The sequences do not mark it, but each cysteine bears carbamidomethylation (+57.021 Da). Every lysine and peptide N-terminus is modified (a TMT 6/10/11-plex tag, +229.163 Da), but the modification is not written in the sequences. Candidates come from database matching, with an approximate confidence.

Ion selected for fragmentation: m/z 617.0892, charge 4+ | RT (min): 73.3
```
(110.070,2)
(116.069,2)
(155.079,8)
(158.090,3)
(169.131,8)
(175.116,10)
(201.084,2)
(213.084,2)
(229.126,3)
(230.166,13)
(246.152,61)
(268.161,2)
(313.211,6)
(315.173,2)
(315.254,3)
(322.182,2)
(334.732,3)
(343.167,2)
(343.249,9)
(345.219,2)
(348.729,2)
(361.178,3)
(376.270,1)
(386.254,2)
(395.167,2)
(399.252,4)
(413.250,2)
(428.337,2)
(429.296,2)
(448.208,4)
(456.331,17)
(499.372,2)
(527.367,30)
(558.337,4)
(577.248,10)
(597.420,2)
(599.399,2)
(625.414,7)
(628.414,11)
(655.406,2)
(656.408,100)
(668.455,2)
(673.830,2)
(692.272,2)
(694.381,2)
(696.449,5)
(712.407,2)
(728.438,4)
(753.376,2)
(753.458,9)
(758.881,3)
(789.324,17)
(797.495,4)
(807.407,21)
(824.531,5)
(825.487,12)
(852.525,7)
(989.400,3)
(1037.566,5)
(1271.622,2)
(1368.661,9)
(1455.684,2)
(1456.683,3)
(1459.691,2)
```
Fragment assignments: 175.116: y1 +R | 246.152: y2 +A | 361.178: y3 +N[Deamidated] | 448.208: y4 +S | 577.248: y5 +E | 692.272: y6 +D | 789.324: y7 +P | 395.167: y7++ | 989.400: y9 +AE | 673.830: y10++ +K | 758.881: y12++ +GI | 807.407: y13++ +P | 343.249: b1 +L | 456.331: b2 +L | 527.367: b3 +A | 656.408: b4 +E | 753.458: b5 +P | 852.525: b6 +V | 158.090: y1-NH3 | 229.126: y2-NH3 | 343.167: y3-H2O | 315.254: a1 | 428.337: a2 | 499.372: a3 | 628.414: a4 | 824.531: a6 | 155.079: int PG | 201.084: int AE | 213.084: int PD | 268.161: int PGI | 429.296: int KA | 558.337: int KAE | 599.399: int GIKA | 625.414: int PGIK | 696.449: int PGIKA | 825.487: int PGIKAE | 230.166: whole tag
Interpretation: LLAEPVPGIKAEPDESN[Deamidated]AR - 99%
Modifications: deamidation on N17 | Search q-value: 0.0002 | Residues the ladder does not order: G8-I9, A11-E12

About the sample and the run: The sample analysed here came from Mus musculus. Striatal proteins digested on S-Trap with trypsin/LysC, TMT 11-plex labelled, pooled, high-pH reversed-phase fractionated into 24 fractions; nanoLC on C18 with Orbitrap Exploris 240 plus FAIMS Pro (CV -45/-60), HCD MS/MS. Sample details: run type: fraction series; material: striatum; mixed conditions: vehicle + L-dopa and sitagliptin + L-dopa; fraction: fraction 01. The proteins had been digested by trypsin. The peptide ions were fragmented by HCD; the mass spectrometer was Orbitrap Exploris 240.